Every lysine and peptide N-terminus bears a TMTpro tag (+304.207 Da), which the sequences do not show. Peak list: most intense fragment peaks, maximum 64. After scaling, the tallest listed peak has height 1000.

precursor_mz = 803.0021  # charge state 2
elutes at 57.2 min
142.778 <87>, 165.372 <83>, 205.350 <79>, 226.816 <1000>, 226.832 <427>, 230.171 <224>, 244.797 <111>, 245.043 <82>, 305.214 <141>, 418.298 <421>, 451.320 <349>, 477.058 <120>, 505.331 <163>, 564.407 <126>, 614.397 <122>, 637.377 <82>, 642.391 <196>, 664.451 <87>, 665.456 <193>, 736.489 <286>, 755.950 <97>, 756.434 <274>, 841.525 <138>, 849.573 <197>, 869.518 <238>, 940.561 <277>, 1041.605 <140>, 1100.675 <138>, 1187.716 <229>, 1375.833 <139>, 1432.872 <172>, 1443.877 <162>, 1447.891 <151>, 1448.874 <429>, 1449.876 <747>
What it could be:
1. LSHNIATLK 0.99
Modified residues: only the fixed ones | Error: -0.6 ppm | Share of listed intensity explained: 46% | Backbone bonds with an ion: 8 of 8 | Measured neutral mass: 1603.990 Da
Fragment annotation: cleaved tag 305.214 | b1+ 418.298 | y1+ 451.320 | b2+ 505.331 | y2+ 564.407 | a3+ 614.397 | b3+ 642.391 | y3+ 665.456 | y4+ 736.489 | b4+ 756.434 | a5+ 841.525 | y5+ 849.573 | b5+ 869.518 | b6+ 940.561 | b7+ 1041.605 | y7+ 1100.675 | y8+ 1187.716

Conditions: Proteins were proteolysed with trypsin. The experiment used Orbitrap Fusion Lumos as its mass spectrometer.